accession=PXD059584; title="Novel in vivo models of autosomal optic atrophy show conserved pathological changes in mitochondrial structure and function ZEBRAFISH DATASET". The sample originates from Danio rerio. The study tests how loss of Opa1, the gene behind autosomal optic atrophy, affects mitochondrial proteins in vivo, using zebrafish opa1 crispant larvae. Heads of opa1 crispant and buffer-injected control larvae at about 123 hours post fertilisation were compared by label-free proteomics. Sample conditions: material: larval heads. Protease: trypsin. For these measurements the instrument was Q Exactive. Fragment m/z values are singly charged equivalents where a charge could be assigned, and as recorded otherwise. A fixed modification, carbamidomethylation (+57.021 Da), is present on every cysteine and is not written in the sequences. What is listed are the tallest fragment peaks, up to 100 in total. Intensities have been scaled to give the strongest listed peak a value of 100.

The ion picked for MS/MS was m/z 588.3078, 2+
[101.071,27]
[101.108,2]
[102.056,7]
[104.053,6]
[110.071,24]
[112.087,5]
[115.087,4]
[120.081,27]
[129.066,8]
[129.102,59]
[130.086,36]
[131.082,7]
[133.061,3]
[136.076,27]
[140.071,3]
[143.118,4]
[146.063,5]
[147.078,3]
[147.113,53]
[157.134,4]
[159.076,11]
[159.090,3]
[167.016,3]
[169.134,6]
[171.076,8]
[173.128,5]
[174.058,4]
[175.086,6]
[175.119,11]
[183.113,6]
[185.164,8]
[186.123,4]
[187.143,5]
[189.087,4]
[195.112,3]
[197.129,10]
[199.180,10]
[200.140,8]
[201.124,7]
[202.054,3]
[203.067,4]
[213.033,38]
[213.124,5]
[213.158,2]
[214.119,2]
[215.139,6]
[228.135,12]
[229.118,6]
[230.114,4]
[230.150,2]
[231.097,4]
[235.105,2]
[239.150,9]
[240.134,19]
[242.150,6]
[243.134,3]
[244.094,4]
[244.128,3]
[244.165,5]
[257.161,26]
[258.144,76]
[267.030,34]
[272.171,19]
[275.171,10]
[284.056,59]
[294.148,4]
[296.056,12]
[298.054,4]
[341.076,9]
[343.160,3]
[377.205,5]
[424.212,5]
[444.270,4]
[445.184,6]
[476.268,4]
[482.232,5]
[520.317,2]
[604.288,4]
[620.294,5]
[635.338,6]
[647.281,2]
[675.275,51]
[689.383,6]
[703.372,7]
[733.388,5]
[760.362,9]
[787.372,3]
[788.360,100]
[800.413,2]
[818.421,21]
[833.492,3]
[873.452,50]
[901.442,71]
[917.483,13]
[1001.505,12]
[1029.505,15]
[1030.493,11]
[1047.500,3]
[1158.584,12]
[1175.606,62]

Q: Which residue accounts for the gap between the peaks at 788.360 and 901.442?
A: The observed gap, 113.082, agrees with the residue mass of leucine or isoleucine (L/I), 113.084.

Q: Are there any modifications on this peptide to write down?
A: Yes, it bears acetylation on the N-terminus.

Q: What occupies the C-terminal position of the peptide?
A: Lysine [K].

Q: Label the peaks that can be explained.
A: y1 147.113, y2 275.171, y7++ 444.270, b1 174.058, b3 445.184, b5 675.275, b6 788.360, b7 901.442, b8 1029.505, y1-H2O 129.102, y1-NH3 130.086, y2-H2O 257.161, y2-NH3 258.144, a1 146.063, a5 647.281, a6 760.362, a7 873.452, a8 1001.505, precursor 1175.606, Imm-Q 101.071, Imm-K 101.108, Imm-E 102.056, Imm-M 104.053, Imm-R-NH3 112.087

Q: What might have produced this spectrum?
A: [+42.0106]-MDRTELIQK, near certain, 99%